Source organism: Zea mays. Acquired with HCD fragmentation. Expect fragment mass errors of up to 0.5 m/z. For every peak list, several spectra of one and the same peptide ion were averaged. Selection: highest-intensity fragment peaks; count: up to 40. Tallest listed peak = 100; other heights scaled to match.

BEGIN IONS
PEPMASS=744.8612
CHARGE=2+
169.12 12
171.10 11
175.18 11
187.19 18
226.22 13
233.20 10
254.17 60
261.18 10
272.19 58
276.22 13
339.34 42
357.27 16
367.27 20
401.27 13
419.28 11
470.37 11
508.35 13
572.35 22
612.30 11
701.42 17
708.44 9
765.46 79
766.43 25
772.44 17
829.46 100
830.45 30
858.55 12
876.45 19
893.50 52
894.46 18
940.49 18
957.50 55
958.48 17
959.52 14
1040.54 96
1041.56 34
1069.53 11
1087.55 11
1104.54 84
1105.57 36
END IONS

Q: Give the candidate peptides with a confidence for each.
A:
* LGTIFQGAESM[Oxidation]YR	0.99

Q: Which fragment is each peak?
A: 171.10 b2, 175.18 y1, 254.17 b3-H2O, 272.19 b3, 357.27 a4, 367.27 b4-H2O, 470.37 y8-H2O++, 572.35 y4, 701.42 y5, 772.44 y6, 829.46 y7, 830.45 y7 isotope, 940.49 y8-NH3, 957.50 y8, 958.48 y8 isotope, 1087.55 y9-NH3, 1104.54 y9, 1105.57 y9 isotope